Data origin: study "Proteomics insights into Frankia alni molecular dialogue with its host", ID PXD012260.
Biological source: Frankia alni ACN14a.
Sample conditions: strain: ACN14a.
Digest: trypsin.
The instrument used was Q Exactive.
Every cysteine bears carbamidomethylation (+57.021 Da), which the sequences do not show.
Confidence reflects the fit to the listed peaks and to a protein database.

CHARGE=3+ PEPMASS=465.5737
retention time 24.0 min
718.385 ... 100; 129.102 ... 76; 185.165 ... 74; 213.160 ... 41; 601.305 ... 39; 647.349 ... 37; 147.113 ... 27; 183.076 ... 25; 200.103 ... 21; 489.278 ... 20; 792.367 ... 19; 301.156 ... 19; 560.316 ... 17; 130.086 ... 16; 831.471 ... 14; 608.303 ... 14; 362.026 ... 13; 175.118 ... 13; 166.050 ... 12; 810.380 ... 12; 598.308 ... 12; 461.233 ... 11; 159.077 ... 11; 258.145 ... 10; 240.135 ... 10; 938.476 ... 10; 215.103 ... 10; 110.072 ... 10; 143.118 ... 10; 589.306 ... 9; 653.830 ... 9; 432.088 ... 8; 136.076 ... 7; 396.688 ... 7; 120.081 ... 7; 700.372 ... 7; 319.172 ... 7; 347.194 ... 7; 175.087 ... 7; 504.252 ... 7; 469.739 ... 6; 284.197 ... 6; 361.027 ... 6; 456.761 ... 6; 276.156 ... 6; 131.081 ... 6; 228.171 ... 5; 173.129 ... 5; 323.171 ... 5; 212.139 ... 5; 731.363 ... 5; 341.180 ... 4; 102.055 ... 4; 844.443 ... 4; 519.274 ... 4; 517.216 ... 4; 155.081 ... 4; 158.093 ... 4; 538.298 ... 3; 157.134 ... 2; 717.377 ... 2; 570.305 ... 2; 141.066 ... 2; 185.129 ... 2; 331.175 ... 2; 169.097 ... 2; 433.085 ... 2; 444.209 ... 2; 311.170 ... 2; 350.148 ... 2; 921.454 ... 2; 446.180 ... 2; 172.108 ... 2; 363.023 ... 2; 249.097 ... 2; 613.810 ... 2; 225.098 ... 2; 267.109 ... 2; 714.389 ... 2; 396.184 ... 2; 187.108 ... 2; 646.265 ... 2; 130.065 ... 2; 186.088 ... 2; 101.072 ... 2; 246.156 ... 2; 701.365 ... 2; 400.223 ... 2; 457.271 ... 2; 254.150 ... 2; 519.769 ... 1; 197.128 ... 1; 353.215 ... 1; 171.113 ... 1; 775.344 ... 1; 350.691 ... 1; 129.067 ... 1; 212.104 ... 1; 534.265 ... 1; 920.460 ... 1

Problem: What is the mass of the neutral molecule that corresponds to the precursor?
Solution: A neutral mass of 1393.699 Da follows from (m/z − 1.00728) × 3.

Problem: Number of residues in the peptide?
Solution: Length: 12 residues.

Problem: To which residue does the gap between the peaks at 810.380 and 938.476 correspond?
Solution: With a residue mass of 128.095, lysine (K) matches the gap of 128.096.

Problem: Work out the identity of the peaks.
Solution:
ion	m/z
y1	147.113
y2	276.156
y6	810.380
y7	938.476
y7(2+)	469.739
y8(2+)	519.274
y10(2+)	598.308
b2	200.103
y1-18	129.102
y1-17	130.086
y2-18	258.145
y6-18	792.367
y6-18(2+)	396.688
y7-18	920.460
y7-17	921.454
y10-18(2+)	589.306
y11-17(2+)	653.830
b2-17	183.076
a2	172.108
Imm-Q	101.072
Imm-E	102.055
Imm-F	120.081

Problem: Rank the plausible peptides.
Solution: AQGTVKWFNSEK [firm]
Probably mixed in: VLASAGIGSR, 2+, precursor 465.77. Ions: y1 175.118, b2 213.160, b3 284.197, y3 319.172, y5 489.278, y6 560.316, y7 647.349, y8 718.385, y9 831.471